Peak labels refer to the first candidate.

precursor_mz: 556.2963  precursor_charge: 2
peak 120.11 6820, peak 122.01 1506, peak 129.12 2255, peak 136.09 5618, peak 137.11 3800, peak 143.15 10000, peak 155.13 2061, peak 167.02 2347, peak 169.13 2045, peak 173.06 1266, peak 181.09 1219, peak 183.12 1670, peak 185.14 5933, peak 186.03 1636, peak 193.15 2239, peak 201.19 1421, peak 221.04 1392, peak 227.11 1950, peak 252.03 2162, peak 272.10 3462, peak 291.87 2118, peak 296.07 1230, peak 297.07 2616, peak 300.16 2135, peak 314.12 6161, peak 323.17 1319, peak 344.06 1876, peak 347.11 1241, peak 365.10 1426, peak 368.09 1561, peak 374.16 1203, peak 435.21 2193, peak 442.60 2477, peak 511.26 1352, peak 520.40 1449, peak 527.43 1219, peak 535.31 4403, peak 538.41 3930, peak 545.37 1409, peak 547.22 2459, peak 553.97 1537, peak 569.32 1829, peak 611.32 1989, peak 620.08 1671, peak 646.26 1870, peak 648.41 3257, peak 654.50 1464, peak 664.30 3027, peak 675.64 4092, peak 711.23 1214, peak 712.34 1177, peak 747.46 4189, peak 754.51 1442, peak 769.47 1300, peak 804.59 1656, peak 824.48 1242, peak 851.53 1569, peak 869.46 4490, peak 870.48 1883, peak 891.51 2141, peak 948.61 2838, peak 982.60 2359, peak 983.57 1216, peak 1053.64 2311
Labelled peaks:
155.13 y1
193.15 a2
221.04 b2
323.17 y3
347.11 b4-H2O
365.10 b4
535.31 y5
547.22 precursor-H2O++
648.41 y6
747.46 y7
804.59 y8
891.51 y9
948.61 y10
Likeliest peptide: YGSGVLPDAPK[Label:13C(6)15N(2)] (very strong)
Modifications: a heavy SILAC label on K11
Formula: C44[13C]6H78N10[15N]2O16
Calculated mass: 1110.5801 Da
Matched intensity: 20%
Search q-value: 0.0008
Protein match: RNA polymerase-associated protein RTF1 homolog (RTF1, Q92541)
Precursor neutral mass: 1110.578 Da

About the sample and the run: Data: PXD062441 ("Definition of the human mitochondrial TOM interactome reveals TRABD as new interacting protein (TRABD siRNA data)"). Sampled organism(s): Homo sapiens. Recorded for this sample: strain: HEK293 Flp-In T-REx; material: whole cell lysate; medium: SILAC DMEM high glucose with 10% dialyzed FBS; time: 72 h after siRNA transfection; silac mix: TRABD siRNA versus non-targeting siRNA. The proteins underwent trypsin digestion. Instrument: Orbitrap Ascend (fragmentation by HCD). Fragment m/z values are accurate only to about 0.5.